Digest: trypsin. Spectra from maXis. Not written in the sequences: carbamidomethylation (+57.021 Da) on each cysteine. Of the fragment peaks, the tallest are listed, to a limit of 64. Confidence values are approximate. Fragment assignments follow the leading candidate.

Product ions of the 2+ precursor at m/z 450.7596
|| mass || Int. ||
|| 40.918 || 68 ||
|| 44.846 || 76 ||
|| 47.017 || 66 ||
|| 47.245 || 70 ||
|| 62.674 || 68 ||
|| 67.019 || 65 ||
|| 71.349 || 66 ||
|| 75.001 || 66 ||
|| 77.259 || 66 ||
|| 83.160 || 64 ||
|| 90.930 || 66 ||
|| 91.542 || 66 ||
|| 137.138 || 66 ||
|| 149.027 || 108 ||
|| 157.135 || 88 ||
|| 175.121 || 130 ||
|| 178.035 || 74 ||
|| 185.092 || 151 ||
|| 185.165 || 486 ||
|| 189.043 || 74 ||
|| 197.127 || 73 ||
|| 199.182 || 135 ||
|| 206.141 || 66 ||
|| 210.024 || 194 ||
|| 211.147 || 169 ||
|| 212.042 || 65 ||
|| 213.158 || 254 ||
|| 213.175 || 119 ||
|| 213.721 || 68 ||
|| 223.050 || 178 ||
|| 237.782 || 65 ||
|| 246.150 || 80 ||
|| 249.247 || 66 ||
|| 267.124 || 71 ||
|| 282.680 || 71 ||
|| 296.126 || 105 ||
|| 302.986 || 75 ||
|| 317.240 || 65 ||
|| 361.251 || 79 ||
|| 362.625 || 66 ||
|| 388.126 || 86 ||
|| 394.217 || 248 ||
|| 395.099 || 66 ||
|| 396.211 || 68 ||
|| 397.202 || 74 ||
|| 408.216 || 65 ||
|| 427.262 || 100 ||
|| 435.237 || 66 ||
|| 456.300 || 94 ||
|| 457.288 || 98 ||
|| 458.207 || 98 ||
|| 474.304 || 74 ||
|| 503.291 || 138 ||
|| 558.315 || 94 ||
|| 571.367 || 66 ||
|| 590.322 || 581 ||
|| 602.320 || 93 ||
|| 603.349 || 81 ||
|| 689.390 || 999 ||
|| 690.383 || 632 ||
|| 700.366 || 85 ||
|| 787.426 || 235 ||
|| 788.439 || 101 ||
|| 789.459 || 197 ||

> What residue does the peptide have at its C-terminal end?
Arginine (R).

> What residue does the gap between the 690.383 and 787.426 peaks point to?
With a residue mass of 97.053, proline (P) matches the gap of 97.043.

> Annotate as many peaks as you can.
175.121: y1+
211.147: b2+
394.217: y7++
456.300: y4-H2O+
457.288: y4-NH3+
474.304: y4+
603.349: y5+
690.383: y6+
787.426: y7+

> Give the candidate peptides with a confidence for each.
IPSELSVR
Estimated confidence: 0.99
Could also be: none